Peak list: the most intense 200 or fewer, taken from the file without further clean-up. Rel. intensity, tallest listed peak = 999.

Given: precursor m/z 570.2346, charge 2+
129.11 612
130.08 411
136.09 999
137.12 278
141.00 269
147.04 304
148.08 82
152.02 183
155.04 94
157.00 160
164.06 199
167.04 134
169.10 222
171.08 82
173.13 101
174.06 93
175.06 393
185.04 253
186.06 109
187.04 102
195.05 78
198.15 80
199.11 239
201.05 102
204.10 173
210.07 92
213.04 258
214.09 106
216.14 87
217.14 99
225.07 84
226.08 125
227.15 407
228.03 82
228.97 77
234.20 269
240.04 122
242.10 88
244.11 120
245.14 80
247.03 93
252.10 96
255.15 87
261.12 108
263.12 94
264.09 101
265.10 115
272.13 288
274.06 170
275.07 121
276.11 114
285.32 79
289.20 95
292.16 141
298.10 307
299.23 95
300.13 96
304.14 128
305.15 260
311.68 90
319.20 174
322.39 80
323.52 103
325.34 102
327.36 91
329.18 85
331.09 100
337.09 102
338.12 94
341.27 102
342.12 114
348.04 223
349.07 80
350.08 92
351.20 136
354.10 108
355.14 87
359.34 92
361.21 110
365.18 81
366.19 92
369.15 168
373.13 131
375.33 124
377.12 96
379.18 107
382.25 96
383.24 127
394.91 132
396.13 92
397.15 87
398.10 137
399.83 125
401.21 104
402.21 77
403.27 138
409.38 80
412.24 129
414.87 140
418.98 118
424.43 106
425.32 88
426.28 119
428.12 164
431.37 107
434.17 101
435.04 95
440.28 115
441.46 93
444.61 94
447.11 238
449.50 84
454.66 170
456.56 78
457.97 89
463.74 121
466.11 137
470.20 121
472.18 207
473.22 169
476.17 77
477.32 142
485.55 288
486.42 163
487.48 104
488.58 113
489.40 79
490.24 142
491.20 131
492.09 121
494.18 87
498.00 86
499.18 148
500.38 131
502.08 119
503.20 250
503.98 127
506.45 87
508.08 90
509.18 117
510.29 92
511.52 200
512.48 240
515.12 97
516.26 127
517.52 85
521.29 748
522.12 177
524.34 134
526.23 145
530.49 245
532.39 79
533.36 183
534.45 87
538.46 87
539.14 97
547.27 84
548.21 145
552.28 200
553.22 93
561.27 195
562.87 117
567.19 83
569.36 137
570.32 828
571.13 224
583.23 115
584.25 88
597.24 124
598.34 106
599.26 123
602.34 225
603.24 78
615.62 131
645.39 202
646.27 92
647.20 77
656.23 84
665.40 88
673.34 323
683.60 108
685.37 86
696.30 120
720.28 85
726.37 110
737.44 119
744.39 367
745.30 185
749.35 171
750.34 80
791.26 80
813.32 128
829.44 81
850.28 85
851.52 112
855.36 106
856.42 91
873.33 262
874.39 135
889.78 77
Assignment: APEAAVS(+79.97)DDGK (99%)
Modified residues: phosphorylation on S7 | Elemental formula: C43H71N12O22P | Share of listed intensity explained: 14% | Cleavages seen: 8 of 10 | Protein: Neuron navigator 1 (Nav1, Q8CH77) | Neutral mass: 1138.455 Da
Peak annotations: 147.04 = y(1)+ | 204.10 = y(2)+ | 319.20 = y(3)+ | 434.17 = y(4)+ | 169.10 = b(2)+ | 298.10 = b(3)+ | 369.15 = b(4)+ | 440.28 = b(5)+ | 129.11 = y(1)-H2O+ | 503.20 = y(5)-H3PO4+ | 673.34 = y(7)-H3PO4+ | 744.39 = y(8)-H3PO4+ | 521.29 = precursor-H3PO4++ | 745.30 = y(8)-H3PO4+ 13C

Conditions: Sample origin: Mus musculus. Spectra from Orbitrap Fusion Lumos. Low-resolution MS/MS; allow 0.5 m/z on fragment masses.